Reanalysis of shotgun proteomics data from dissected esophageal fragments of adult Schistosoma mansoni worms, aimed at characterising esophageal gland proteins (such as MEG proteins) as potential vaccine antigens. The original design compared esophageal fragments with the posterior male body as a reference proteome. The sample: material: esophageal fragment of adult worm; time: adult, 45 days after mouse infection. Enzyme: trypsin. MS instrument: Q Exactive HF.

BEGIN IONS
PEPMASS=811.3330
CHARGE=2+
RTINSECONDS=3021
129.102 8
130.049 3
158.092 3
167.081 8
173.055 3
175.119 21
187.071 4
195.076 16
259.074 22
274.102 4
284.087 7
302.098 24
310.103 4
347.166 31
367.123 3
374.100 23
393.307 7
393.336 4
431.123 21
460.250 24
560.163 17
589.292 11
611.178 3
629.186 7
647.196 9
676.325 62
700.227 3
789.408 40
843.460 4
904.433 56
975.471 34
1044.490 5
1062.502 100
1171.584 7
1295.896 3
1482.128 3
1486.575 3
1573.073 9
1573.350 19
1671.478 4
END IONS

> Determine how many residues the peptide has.
Residues: 15.

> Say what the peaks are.
1062.502 [y10] | 676.325 [y6] | 904.433 [y8] | 789.408 [y7] | 975.471 [y9] | 347.166 [y3] | 460.250 [y4] | 302.098 [internal-DGE] | 374.100 [b3] | 259.074 [b2] | 431.123 [b4] | 175.119 [y1] | 560.163 [b5] | 195.076 [b2-CH4SO] | 589.292 [y5] | 647.196 [b6] | 629.186 [b6-H2O] | 284.087 [internal-DGE-H2O] | 1044.490 [y10-H2O] | 187.071 [internal-GE] | 310.103 [b3-CH4SO] | 274.102 [internal-GES] | 173.055 [internal-DG] | 700.227 [b7-H2O] | 158.092 [y1-NH3] | 367.123 [b4-CH4SO]

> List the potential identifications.
* [Gln->pyro-Glu]-QM[Oxidation]DGESADISEIGDR (prob. 99%)

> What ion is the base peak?
The m/z 1062.502 peak is y10, meaning the last 10 residues (SADISEIGDR), charge 1+.

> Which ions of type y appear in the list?
y1, y3, y4, y5, y6, y7, y8, y9 and y10.